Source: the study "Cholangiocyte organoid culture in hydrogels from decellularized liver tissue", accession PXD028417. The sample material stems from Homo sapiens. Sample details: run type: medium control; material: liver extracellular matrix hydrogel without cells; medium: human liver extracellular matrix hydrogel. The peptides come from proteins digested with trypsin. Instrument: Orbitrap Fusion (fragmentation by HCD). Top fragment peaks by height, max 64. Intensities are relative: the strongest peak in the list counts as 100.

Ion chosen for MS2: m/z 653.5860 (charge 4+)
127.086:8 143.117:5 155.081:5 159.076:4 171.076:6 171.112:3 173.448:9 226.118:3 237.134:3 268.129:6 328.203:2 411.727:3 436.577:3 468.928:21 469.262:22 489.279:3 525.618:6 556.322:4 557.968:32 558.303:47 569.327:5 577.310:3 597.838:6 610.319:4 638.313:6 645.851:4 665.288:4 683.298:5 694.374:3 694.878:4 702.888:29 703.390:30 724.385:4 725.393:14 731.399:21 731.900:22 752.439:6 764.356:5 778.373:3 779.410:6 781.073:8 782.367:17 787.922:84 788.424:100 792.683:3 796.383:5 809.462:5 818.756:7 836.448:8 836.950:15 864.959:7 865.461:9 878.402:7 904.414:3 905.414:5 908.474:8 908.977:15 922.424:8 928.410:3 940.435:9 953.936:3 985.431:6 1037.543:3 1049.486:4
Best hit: TGP[+15.9949]P[+15.9949]GPSGISGPP[+15.9949]GPP[+15.9949]GPAGKEGLRGPR (less likely) / TGPP[+15.9949]GP[+15.9949]SGISGPP[+15.9949]GPP[+15.9949]GPAGKEGLRGPR (less likely)
These differ only in where the modification sits.
Fragment matches, taking the likeliest candidate: 159.076 (b2) | 226.118 (int(GPA)) | 268.129 (int(P[+15.9949]GP)) | 328.203 (y6^2+) | 436.577 (y13^3+) | 468.928 (y14^3+) | 469.262 (y14^3+ 13C) | 525.618 (y16^3+) | 557.968 (y17^3+) | 558.303 (y17^3+ 13C) | 569.327 (y11^2+) | 597.838 (y12^2+) | 645.851 (y13-NH3^2+) | 665.288 (b8-H2O) | 683.298 (b8) | 694.374 (y14-NH3^2+) | 694.878 (y14-NH3^2+ 13C) | 702.888 (y14^2+) | 703.390 (y14^2+ 13C) | 731.399 (y15^2+) | 731.900 (y15^2+ 13C) | 778.373 (b9-H2O) | 779.410 (y16-NH3^2+) | 787.922 (y16^2+) | 788.424 (y16^2+ 13C) | 796.383 (b9) | 836.448 (y17^2+) | 836.950 (y17^2+ 13C) | 864.959 (y18^2+) | 865.461 (y18^2+ 13C) | 908.474 (y19^2+) | 908.977 (y19^2+ 13C) | 922.424 (b11-H2O) | 940.435 (b11)